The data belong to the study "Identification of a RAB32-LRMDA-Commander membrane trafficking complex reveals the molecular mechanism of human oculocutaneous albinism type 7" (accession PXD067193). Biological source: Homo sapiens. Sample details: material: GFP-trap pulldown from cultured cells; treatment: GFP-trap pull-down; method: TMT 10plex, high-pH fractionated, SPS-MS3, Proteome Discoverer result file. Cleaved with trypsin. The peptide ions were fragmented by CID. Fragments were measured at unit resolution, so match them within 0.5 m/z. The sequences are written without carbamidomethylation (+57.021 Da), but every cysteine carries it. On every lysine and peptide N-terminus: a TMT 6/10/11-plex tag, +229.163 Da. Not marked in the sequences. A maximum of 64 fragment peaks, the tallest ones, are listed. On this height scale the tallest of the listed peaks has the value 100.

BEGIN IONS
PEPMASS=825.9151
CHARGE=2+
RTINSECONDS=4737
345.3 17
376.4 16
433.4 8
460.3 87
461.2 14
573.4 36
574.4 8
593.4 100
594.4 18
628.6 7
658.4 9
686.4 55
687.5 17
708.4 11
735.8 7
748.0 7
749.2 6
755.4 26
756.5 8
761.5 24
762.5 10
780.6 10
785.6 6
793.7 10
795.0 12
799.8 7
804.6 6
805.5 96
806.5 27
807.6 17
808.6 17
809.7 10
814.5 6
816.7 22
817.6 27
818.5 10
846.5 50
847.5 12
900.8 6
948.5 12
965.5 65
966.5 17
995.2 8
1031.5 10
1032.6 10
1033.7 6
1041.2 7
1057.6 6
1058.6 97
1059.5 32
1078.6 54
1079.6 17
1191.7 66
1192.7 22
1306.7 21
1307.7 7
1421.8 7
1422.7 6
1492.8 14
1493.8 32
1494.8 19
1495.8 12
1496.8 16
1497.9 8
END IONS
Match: DDILCPDCGK
Estimated confidence: 99%
Formula: C63[13C]8H117N15[15N]2O23S2
Calculated monoisotopic mass: 1649.8159 Da
Precursor error: -0.1 ppm
Intensity explained: 70%
Cleavages seen: 9 of 9
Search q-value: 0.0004
Taxon: Homo sapiens
Precursor neutral mass: 1649.816 Da
Peak identities:
mz,ion
345.3,b1
376.4,y1
433.4,y2
460.3,b2
461.2,b2 13C
573.4,b3
574.4,b3 13C
593.4,y3
594.4,y3 13C
658.4,a4
686.4,b4
687.5,b4 13C
708.4,y4
805.5,y5
806.5,y5 13C
846.5,b5
847.5,b5 13C
948.5,y6-NH3
965.5,y6
966.5,y6 13C
1058.6,b7
1059.5,b7 13C
1078.6,y7
1079.6,y7 13C
1191.7,y8
1192.7,y8 13C
1306.7,y9
1307.7,y9 13C